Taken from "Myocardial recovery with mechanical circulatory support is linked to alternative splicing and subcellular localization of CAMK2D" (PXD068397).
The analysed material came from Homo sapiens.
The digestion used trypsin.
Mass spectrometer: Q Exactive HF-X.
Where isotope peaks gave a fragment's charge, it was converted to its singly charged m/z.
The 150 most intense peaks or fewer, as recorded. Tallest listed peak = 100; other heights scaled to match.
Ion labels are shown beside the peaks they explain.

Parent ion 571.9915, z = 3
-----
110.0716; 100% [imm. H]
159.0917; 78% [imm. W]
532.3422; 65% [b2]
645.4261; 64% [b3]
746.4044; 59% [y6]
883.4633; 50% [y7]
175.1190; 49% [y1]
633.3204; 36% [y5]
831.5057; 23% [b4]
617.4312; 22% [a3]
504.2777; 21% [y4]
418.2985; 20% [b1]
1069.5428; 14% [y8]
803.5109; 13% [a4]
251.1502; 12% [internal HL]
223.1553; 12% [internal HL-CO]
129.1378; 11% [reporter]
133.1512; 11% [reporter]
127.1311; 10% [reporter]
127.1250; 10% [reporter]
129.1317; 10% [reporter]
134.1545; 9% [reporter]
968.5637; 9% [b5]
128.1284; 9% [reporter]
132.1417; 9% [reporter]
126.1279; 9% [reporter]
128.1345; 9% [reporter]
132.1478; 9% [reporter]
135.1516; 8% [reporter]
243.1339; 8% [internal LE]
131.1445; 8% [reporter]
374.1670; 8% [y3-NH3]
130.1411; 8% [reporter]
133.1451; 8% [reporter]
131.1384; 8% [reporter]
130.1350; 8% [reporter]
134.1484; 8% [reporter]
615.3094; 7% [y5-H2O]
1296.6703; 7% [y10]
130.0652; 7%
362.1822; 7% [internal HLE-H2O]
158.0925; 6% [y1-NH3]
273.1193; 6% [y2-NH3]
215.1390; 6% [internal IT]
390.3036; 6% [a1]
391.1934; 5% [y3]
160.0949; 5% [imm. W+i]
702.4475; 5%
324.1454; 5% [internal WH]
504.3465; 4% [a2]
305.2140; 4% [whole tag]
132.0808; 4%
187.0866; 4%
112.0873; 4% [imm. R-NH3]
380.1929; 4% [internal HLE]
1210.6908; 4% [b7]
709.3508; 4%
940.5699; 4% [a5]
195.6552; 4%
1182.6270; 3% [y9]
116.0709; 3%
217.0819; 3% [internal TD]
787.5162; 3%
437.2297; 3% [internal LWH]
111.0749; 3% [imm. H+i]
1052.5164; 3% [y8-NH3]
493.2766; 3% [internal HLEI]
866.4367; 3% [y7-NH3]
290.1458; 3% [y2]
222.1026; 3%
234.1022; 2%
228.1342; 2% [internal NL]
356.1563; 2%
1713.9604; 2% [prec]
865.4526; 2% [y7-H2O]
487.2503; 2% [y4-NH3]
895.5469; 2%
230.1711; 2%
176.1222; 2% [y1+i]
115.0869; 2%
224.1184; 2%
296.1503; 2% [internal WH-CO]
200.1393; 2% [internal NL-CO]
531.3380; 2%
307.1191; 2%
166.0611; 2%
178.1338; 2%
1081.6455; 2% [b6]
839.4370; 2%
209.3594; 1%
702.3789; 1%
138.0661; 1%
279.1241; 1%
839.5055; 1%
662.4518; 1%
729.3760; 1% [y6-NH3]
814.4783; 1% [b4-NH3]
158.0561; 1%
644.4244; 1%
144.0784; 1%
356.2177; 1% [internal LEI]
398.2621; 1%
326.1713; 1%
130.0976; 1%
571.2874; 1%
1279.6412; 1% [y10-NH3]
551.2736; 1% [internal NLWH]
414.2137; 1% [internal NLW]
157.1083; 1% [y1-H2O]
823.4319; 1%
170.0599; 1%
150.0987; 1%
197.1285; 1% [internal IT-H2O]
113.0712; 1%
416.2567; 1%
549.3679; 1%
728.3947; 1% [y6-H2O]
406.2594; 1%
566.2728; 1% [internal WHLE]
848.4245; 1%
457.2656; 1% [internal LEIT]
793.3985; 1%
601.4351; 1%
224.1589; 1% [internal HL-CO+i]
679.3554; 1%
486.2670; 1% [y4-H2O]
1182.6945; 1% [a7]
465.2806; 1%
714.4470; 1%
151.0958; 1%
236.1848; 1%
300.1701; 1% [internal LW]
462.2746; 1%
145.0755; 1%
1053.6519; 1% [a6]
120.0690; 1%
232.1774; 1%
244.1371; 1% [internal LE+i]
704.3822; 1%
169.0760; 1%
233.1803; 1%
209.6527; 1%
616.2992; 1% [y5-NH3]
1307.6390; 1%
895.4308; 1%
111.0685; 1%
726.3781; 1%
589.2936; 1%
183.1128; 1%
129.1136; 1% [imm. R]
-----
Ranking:
#1 (+304.21)-INLWHLEITDR, probability 0.99
Chemical formula: C72[13C]7H125N19[15N]2O21
Mass error: -0.5 ppm
Explained intensity: 91%
Backbone bonds with an ion: 10 of 10
Measured neutral mass: 1712.953 Da